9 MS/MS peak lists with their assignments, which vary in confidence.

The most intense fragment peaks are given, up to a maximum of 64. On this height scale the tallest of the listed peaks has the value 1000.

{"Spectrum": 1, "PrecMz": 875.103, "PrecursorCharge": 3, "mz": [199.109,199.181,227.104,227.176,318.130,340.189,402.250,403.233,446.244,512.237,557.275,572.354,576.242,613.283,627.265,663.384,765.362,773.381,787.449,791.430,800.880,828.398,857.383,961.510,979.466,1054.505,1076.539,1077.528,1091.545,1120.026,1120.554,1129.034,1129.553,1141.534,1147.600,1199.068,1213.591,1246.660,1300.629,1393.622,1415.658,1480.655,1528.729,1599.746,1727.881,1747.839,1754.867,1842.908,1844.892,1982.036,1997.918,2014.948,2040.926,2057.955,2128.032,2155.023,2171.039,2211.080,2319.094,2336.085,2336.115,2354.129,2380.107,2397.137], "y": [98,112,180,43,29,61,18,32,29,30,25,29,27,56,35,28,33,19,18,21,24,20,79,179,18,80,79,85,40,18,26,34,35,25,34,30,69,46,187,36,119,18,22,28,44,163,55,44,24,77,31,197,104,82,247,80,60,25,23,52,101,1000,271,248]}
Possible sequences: no peptide assigned

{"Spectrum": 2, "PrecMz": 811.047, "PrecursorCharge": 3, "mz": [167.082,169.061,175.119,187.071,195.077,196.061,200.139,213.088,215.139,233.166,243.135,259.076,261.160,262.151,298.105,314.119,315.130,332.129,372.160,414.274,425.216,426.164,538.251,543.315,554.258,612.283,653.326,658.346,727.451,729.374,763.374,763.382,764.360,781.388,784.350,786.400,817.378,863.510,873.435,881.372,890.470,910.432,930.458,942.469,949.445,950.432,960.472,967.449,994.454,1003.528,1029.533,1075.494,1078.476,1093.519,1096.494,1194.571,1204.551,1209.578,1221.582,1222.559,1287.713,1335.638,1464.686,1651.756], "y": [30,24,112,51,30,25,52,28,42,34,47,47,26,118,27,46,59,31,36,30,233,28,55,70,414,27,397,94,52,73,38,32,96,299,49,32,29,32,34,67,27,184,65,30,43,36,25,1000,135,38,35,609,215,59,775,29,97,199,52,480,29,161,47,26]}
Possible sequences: {"KATIEN(+0.98)AGSSDFLEGEQVEYSR": "99%"}
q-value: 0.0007 | Protein: DNA-directed RNA polymerase subunit beta' (rpoC, A0A7H8UAG5) | Stretches of unproven order: K1-A2, T3-I4
Peak identities:
| m/z | ion |
|---|---|
| 175.119 | y1 |
| 262.151 | y2 |
| 425.216 | y3 |
| 554.258 | y4 |
| 653.326 | y5 |
| 781.388 | y6 |
| 910.432 | y7 |
| 967.449 | y8 |
| 1096.494 | y9 |
| 1209.578 | y10 |
| 200.139 | b2 |
| 414.274 | b4 |
| 543.315 | b5 |
| 658.346 | b6 |
| 729.374 | b7 |
| 786.400 | b8 |
| 873.435 | b9 |
| 960.472 | b10 |
| 1075.494 | b11 |
| 538.251 | b11 2+ |
| 1222.559 | b12 |
| 1335.638 | b13 |
| 1464.686 | b14 |
| 763.374 | y6-H2O |
| 764.360 | y6-NH3 |
| 949.445 | y8-H2O |
| 950.432 | y8-NH3 |
| 1078.476 | y9-H2O |
| 1204.551 | b12-H2O |
| 817.378 | b16-NH3 2+ |
| 1194.571 | a12 |
| 187.071 | internal-N(+0.98)A |
| 215.139 | internal-TI |
| 233.166 | internal-FL-CO |
| 243.135 | internal-IE |
| 261.160 | internal-FL |
| 315.130 | internal-GEQ |

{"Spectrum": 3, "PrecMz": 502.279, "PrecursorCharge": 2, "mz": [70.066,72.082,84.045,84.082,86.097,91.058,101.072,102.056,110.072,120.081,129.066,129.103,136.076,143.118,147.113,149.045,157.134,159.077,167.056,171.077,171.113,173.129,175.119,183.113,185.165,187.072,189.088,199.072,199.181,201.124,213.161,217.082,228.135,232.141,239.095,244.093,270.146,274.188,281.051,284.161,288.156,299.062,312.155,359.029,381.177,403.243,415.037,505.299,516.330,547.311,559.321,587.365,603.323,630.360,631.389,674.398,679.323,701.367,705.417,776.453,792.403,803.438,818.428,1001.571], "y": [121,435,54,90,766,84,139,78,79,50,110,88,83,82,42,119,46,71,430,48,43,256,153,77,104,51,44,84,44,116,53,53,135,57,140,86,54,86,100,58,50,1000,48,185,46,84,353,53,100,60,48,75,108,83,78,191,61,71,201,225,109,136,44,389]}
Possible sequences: {"ESLSALK(+43.01)GR": "75%"}
Peak identities:
| m/z | ion |
|---|---|
| 175.119 | y1 |
| 232.141 | y2 |
| 403.243 | y3 |
| 516.330 | y4 |
| 587.365 | y5 |
| 674.398 | y6 |
| 217.082 | b2 |
| 199.072 | b2-H2O |
| 312.155 | b3-H2O |
| 102.056 | a1 |
| 189.088 | a2 |
| 270.146 | internal-SLS-H2O |
| 288.156 | internal-SLS |
| 84.045 | E-H2O immonium |
| 86.097 | L/I immonium |

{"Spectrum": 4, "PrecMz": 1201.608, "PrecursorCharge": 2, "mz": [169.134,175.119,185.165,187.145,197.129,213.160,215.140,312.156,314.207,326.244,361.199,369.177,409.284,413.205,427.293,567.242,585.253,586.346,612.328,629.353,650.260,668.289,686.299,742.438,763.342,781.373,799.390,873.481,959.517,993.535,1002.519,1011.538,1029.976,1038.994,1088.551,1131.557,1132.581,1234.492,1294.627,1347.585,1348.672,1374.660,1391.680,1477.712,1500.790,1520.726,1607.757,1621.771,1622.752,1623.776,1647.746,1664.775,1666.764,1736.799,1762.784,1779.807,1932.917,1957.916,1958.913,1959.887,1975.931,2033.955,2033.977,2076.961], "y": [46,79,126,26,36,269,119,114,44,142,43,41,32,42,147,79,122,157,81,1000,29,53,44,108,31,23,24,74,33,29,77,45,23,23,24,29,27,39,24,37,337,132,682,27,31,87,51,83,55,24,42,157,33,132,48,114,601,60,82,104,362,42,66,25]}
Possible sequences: {"LVITPVDGSEPYEEMIPK(+43.01)WR": "90%"}
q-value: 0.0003 | Protein: DNA-directed RNA polymerase subunit beta' (rpoC, A0A7H8UAG5) | Stretches of unproven order: L1-V2, P5-V6, P17-K18
Peak identities:
| m/z | ion |
|---|---|
| 175.119 | y1 |
| 361.199 | y2 |
| 629.353 | y4 |
| 742.438 | y5 |
| 873.481 | y6 |
| 1002.519 | y7 |
| 1131.557 | y8 |
| 1294.627 | y9 |
| 1391.680 | y10 |
| 1520.726 | y11 |
| 1607.757 | y12 |
| 1664.775 | y13 |
| 1779.807 | y14 |
| 1975.931 | y16 |
| 2076.961 | y17 |
| 1038.994 | y17 2+ |
| 213.160 | b2 |
| 326.244 | b3 |
| 427.293 | b4 |
| 1011.538 | b10 |
| 612.328 | y4-NH3 |
| 1374.660 | y10-NH3 |
| 1647.746 | y13-NH3 |
| 1762.784 | y14-NH3 |
| 1957.916 | y16-H2O |
| 1958.913 | y16-NH3 |
| 409.284 | b4-H2O |
| 993.535 | b10-H2O |
| 185.165 | a2 |
| 169.134 | internal-PV-CO |
| 187.145 | internal-IT-CO |
| 197.129 | internal-PV |
| 215.140 | internal-IT |
| 312.156 | internal-PVD |
| 314.207 | internal-VIT |
| 369.177 | internal-PVDG |
| 413.205 | internal-TPVD |
| 585.253 | internal-PVDGSE |

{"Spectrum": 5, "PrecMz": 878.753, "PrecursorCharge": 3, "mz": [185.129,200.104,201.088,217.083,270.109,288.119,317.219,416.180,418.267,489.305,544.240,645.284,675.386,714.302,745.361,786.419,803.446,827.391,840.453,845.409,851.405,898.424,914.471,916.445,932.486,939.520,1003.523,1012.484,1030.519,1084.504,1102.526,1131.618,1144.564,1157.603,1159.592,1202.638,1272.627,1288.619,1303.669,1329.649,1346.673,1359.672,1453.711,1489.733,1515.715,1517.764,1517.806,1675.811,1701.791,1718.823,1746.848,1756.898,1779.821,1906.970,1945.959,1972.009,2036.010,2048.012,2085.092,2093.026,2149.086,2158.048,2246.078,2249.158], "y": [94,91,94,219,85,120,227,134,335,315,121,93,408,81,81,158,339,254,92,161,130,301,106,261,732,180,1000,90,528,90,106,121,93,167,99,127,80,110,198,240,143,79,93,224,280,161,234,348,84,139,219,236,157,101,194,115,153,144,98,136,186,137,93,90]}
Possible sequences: no reliable match

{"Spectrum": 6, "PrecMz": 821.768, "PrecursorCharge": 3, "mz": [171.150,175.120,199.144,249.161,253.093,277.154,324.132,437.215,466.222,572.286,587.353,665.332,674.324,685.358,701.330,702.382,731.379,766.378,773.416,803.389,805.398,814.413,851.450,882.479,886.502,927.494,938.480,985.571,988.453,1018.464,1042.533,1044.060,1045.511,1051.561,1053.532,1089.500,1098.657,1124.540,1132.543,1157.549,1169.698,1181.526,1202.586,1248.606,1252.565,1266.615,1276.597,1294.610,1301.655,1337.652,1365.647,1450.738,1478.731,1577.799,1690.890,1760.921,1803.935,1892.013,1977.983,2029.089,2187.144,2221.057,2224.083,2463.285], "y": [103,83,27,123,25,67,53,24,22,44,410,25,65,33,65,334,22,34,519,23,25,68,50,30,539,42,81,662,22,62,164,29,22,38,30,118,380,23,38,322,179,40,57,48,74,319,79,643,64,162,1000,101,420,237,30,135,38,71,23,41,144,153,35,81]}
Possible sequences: {"IYTGHEILDDHAIVIAN(+0.98)GLIER": "99%"}
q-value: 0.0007 | Stretches of unproven order: I1-Y2, T3-G4, G18-E21
Peak identities:
| m/z | ion |
|---|---|
| 175.120 | y1 |
| 587.353 | y5 |
| 702.382 | y6 |
| 773.416 | y7 |
| 886.502 | y8 |
| 985.571 | y9 |
| 1098.657 | y10 |
| 1169.698 | y11 |
| 1892.013 | y17 |
| 2029.089 | y18 |
| 2187.144 | y20 |
| 277.154 | b2 |
| 572.286 | b5 |
| 701.330 | b6 |
| 814.413 | b7 |
| 927.494 | b8 |
| 1042.533 | b9 |
| 1157.549 | b10 |
| 1294.610 | b11 |
| 1365.647 | b12 |
| 1478.731 | b13 |
| 1577.799 | b14 |
| 1690.890 | b15 |
| 685.358 | y6-NH3 |
| 1276.597 | b11-H2O |
| 674.324 | b12-H2O 2+ |
| 249.161 | a2 |
| 1266.615 | a11 |
| 1337.652 | a12 |
| 1450.738 | a13 |
| 2463.285 | parent |
| 253.093 | internal-DH |
| 324.132 | internal-GHE |
| 437.215 | internal-GHEI |

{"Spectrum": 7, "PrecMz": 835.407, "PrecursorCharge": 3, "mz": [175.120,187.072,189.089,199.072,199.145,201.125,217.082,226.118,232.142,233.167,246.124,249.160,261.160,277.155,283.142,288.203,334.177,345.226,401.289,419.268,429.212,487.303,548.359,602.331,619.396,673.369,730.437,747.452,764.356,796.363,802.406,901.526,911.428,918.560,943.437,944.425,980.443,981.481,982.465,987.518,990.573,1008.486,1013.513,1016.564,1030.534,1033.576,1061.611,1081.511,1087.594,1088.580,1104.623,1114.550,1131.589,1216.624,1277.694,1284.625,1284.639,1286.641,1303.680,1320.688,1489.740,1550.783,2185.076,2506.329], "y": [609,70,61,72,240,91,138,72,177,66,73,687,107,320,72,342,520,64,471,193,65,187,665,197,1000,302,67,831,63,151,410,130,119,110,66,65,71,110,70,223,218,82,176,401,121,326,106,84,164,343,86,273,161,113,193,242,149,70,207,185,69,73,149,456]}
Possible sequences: {"YLGIGDYESWSEADK(+43.01)QAFLIR": "90%"}
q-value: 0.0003 | Stretches of unproven order: Y1-L2, I4-E8, S9-W10, S11-E12
Peak identities:
| m/z | ion |
|---|---|
| 175.120 | y1 |
| 288.203 | y2 |
| 401.289 | y3 |
| 548.359 | y4 |
| 619.396 | y5 |
| 747.452 | y6 |
| 918.560 | y7 |
| 1033.576 | y8 |
| 1104.623 | y9 |
| 1320.688 | y11 |
| 1114.550 | y19 2+ |
| 277.155 | b2 |
| 334.177 | b3 |
| 911.428 | b8 |
| 730.437 | y6-NH3 |
| 901.526 | y7-NH3 |
| 1016.564 | y8-NH3 |
| 1087.594 | y9-NH3 |
| 1216.624 | y10-NH3 |
| 1303.680 | y11-NH3 |
| 1489.740 | y12-NH3 |
| 764.356 | b7-H2O |
| 980.443 | b9-H2O |
| 249.160 | a2 |
| 187.072 | internal-AD |
| 189.089 | internal-ES-CO |
| 199.072 | internal-ES-H2O |
| 217.082 | internal-ES |
| 233.167 | internal-FL-CO |
| 261.160 | internal-FL |

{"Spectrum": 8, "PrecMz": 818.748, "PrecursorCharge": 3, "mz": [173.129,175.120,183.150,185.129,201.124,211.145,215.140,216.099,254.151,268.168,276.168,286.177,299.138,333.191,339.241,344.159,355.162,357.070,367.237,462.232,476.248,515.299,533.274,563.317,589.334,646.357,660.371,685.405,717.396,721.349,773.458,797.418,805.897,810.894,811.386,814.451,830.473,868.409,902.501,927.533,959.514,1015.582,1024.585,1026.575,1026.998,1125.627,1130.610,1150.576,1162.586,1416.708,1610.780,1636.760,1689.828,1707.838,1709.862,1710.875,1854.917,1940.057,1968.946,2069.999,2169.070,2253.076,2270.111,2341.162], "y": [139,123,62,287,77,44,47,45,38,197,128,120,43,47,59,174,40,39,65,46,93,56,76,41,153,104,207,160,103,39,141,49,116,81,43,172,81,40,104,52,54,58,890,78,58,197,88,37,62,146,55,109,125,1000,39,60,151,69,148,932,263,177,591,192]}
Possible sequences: {"IATVTNFPH(+57.02)GNDDIEIALAETR": "65%", "IATVTNFPHGND(+57.02)DIEIALAETR": "10%"}
The site of the modification is ambiguous.
Peak identities, taking the likeliest candidate:
| m/z | ion |
|---|---|
| 175.120 | y1 |
| 276.168 | y2 |
| 476.248 | y4 |
| 589.334 | y5 |
| 660.371 | y6 |
| 773.458 | y7 |
| 902.501 | y8 |
| 1015.582 | y9 |
| 1130.610 | y10 |
| 1416.708 | y13 |
| 1610.780 | y14 |
| 805.897 | y14 2+ |
| 1707.838 | y15 |
| 1854.917 | y16 |
| 1968.946 | y17 |
| 2069.999 | y18 |
| 2169.070 | y19 |
| 2270.111 | y20 |
| 2341.162 | y21 |
| 185.129 | b2 |
| 286.177 | b3 |
| 1689.828 | y15-H2O |
| 1026.998 | y18-NH3 2+ |
| 2253.076 | y20-NH3 |
| 268.168 | b3-H2O |
| 367.237 | b4-H2O |
| 173.129 | internal-TV-CO |
| 201.124 | internal-TV |
| 216.099 | internal-TN |

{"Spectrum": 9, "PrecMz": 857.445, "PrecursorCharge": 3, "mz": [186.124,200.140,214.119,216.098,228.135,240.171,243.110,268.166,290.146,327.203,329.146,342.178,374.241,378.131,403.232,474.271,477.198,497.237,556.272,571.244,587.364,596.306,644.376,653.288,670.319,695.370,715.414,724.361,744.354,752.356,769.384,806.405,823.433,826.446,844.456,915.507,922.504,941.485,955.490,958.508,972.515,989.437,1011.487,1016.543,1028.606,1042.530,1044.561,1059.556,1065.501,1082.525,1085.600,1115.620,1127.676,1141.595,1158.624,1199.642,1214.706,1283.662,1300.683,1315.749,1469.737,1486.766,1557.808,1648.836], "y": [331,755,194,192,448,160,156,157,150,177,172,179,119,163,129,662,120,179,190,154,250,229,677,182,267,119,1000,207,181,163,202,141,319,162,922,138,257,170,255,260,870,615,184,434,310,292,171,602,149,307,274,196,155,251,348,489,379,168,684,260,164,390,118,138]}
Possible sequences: {"NIVNDPAVVFDDIVTNEQIQK(+43.01)R": "90%"}
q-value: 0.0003 | Stretches of unproven order: N1-I2, N4-D5, P6-A7, F10-I13, I19-R22
Peak identities:
| m/z | ion |
|---|---|
| 587.364 | y4 |
| 715.414 | y5 |
| 844.456 | y6 |
| 958.508 | y7 |
| 1059.556 | y8 |
| 1158.624 | y9 |
| 1648.836 | y13 |
| 228.135 | b2 |
| 327.203 | b3 |
| 556.272 | b5 |
| 724.361 | b7 |
| 823.433 | b8 |
| 922.504 | b9 |
| 826.446 | y6-H2O |
| 941.485 | y7-NH3 |
| 1042.530 | y8-NH3 |
| 1141.595 | y9-NH3 |
| 806.405 | b8-NH3 |
| 200.140 | a2 |
| 186.124 | internal-VN-CO |
| 214.119 | internal-VN |
| 216.098 | internal-TN |
| 268.166 | internal-PAV |
| 329.146 | internal-VND |
| 378.131 | internal-FDD |
| 477.198 | internal-VFDD |

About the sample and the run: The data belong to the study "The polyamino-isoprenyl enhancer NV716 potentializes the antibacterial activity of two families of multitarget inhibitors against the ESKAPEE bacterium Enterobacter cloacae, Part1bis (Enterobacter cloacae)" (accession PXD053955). Sample origin: Enterobacter cloacae. The peptides result from digestion with trypsin. The data come from Q Exactive Plus. The peak lists were processed by MaxQuant, which moves fragments of known charge to their 1+ m/z.